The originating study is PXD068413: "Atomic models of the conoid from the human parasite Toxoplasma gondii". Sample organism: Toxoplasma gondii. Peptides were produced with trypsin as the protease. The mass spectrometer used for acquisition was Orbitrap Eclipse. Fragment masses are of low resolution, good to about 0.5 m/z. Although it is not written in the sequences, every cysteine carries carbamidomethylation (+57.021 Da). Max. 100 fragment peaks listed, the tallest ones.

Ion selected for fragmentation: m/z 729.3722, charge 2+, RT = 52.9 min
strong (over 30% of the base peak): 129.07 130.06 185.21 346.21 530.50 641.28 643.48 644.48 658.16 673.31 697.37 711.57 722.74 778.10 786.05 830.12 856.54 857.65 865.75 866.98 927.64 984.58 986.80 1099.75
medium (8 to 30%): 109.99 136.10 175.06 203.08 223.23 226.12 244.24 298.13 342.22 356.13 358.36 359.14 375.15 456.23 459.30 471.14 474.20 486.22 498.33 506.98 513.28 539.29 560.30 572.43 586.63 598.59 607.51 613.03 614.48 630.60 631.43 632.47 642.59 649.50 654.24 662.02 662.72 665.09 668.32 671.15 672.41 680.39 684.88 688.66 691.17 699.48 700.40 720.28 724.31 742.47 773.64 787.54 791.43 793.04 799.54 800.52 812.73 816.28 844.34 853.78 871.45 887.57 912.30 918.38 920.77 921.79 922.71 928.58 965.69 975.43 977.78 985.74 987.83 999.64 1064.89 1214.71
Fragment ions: y1 +R = 175.06, y4 +GGG = 346.21, y5 +L = 459.30, y6 +A = 530.50, y7 +L = 643.48, y8 +V = 742.47, y9 +G = 799.54, y10 +G = 856.54, y11 +A = 927.64, y12 +G = 984.58, y13 +D = 1099.75, y14 +D = 1214.71, b3 +VGS = 244.24, b4 +D = 359.14, b5 +D = 474.20, b12 = 999.64, b3-H2O = 226.12, b5-H2O = 456.23, b8-H2O = 641.28, a2 = 129.07, b6-H2O or y6-NH3 = 513.28, y7 M+1 = 644.48, y10 M+1 = 857.65, y12 M+1 = 985.74
First choice: VGSDDGAGGVLALGGGR
Match confidence: 0.99
Alternative assignments: nothing close
Elemental formula: C59H100N20O23; Monoisotopic mass: 1456.7270 Da; Precursor error: +1.9 ppm; Explained intensity: 33%; Backbone bonds with an ion: 12 of 16; Protein match: CCR4-Not complex component, Not1 protein (TGME49_291140, S8F3L0); Position in protein: 974-990; Organism: Toxoplasma gondii; Order not fixed by the main ion series: V1-S3